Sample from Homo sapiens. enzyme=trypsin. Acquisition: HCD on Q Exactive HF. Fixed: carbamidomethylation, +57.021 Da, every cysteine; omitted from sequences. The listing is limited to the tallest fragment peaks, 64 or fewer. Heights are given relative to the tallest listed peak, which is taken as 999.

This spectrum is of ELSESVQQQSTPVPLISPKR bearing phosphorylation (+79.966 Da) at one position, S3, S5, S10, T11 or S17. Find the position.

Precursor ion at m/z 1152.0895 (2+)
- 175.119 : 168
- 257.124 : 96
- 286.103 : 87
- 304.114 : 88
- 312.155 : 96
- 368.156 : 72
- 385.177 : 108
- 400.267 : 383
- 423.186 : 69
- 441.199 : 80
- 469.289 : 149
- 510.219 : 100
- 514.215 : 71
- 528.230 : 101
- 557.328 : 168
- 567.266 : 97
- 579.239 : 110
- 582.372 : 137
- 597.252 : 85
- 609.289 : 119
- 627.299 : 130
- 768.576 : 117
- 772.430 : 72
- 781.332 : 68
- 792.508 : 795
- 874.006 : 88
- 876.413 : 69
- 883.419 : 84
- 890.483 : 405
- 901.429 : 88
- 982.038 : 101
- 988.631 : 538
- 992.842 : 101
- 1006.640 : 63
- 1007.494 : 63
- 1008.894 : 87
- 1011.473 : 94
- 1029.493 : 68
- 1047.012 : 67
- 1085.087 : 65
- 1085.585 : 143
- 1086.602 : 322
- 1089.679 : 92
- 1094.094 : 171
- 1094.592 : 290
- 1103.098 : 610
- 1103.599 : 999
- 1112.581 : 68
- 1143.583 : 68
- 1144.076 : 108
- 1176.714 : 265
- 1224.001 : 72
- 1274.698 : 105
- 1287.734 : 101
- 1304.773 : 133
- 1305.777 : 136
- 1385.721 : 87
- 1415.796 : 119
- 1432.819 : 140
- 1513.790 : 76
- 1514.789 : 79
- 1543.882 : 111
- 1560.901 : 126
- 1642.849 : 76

Site = S17; peptide = ELSESVQQQSTPVPLIS(ph)PKR. A modification at S17 accounts for y4 at 567.266, y7 at 890.483 and y9 at 1086.602, whereas one at T11 does not. Supporting ion data: y4 at 567.266, y7 at 890.483 and y9 at 1086.602. Fit: S17, not S10. S17 accounts for y7 at 890.483, y9 at 1086.602 and y11 at 1274.698, which S5 cannot do.

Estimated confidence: 99%
Fragment annotation:
| m/z | ion |
|---|---|
| 175.119 | y1 |
| 257.124 | int QQ |
| 286.103 | int SES-H2O |
| 304.114 | int SES |
| 312.155 | b3-H2O |
| 400.267 | y3 |
| 441.199 | b4-H2O |
| 469.289 | y4-H3PO4 |
| 528.230 | b5-H2O |
| 567.266 | y4 |
| 582.372 | y5-H3PO4 |
| 627.299 | b6-H2O |
| 792.508 | y7-H3PO4 |
| 874.006 | y16-H3PO4^2+ |
| 883.419 | b8-H2O |
| 890.483 | y7 |
| 901.429 | b8 |
| 982.038 | y18-H3PO4^2+ |
| 988.631 | y9-H3PO4 |
| 1011.473 | b9-H2O |
| 1029.493 | b9 |
| 1086.602 | y9 |
| 1089.679 | y10-H3PO4 |
| 1103.098 | parent-H3PO4^2+ |
| 1103.599 | parent-H3PO4^2+ isotope |
| 1143.583 | parent-NH3^2+ |
| 1144.076 | parent-NH3^2+ isotope |
| 1176.714 | y11-H3PO4 |
| 1274.698 | y11 |
| 1304.773 | y12-H3PO4 |
| 1305.777 | y12-H3PO4 isotope |
| 1385.721 | y12-NH3 |
| 1432.819 | y13-H3PO4 |
| 1513.790 | y13-NH3 |
| 1514.789 | y13-NH3 isotope |
| 1560.901 | y14-H3PO4 |